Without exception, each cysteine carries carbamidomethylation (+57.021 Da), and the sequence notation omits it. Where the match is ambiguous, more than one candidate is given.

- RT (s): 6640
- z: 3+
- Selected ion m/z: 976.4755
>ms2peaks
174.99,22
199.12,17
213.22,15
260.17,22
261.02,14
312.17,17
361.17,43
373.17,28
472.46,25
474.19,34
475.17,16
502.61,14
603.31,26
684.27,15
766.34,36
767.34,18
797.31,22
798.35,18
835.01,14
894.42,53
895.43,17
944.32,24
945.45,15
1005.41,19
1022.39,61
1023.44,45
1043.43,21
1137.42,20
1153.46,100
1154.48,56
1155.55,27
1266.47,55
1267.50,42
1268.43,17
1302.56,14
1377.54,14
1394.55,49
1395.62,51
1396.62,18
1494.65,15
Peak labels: 174.99 = y1 +R; 361.17 = y2 +W; 474.19 = y3 +I; 603.31 = y4 +E; 766.34 = y5 +Y; 894.42 = y6 +Q; 1022.39 = y7 +Q; 1153.46 = y8 +M; 1266.47 = y9 +L; 1394.55 = y10 +Q; 373.17 = b3 +DKE; 684.27 = b6 +PDV; 797.31 = b7 +L; 1043.43 = b9 +FV; 1302.56 = b12 +GDS; 1005.41 = y7-NH3; 1377.54 = y10-NH3; 767.34 = y5 13C; 895.43 = y6 13C; 1023.44 = y7 13C; 1154.48 = y8 13C; 1267.50 = y9 13C; 1395.62 = y10 13C
What it could be:
* DKEPDVLFVGDSMVQLMQQYEIWR picked at isotope +1, likely
Precursor neutral mass: 2926.405 Da (M+1 peak)

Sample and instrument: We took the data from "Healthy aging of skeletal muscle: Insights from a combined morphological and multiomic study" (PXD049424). Species of origin: Homo sapiens. Sample details: material: skeletal muscle biopsy; clinical group: healthy (no neuromuscular disorder); extract: whole tissue protein lysate, tryptic digest. Proteins were subjected to digestion with trypsin. Acquisition details: instrument Orbitrap Fusion Lumos, fragmentation HCD. Low-resolution MS/MS; allow 0.5 m/z on fragment masses.